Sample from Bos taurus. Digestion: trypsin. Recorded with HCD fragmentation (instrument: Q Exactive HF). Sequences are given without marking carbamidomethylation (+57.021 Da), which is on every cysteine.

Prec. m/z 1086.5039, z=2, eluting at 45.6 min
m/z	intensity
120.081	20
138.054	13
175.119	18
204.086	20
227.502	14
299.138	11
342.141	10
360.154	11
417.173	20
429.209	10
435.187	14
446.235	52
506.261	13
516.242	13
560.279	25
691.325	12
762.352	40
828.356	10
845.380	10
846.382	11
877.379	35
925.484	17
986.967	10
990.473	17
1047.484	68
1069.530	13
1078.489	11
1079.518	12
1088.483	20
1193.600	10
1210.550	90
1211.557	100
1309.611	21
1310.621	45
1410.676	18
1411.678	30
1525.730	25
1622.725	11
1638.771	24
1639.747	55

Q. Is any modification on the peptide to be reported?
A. None.

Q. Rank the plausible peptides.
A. ETFGVNNTVYGIDAMNPSSR (firm, 99%)

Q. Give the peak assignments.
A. 175.119 (y1) | 446.235 (y4) | 560.279 (y5) | 691.325 (y6) | 877.379 (y8) | 990.473 (y9) | 1047.484 (y10) | 1210.550 (y11) | 1309.611 (y12) | 1638.771 (y15) | 435.187 (b4) | 762.352 (b7) | 1410.676 (b13) | 429.209 (y4-NH3) | 360.154 (b3-H2O) | 417.173 (b4-H2O) | 516.242 (b5-H2O) | 845.380 (b8-H2O) | 120.081 (imm. F) | 1211.557 (y11 13C) | 1411.678 (b13 13C)

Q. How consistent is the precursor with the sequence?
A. Error in ppm: -1.0 (calculated m/z 1086.5049).

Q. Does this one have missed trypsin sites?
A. Count: 0.